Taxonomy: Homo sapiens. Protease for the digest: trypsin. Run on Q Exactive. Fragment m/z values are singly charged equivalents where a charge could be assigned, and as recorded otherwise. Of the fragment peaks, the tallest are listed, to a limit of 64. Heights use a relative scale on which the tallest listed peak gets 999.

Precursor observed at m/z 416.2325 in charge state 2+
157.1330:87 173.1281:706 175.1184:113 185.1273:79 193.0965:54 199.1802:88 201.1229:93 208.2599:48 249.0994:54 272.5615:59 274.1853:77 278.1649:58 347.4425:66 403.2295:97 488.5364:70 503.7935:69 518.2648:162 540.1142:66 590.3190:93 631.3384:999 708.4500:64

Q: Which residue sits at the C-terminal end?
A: R = arginine.

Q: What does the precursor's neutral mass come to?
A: With 1.00728 as the proton mass, (m/z − 1.00728) × 2 = 830.450 Da.

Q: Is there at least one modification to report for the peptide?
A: No, none to report.

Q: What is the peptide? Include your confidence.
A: TVIDEVR
Confidence in the match: confident, 99%

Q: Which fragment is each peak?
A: [(173.1281, "a2"), (175.1184, "y1"), (201.1229, "b2"), (274.1853, "y2"), (403.2295, "y3"), (631.3384, "y5")]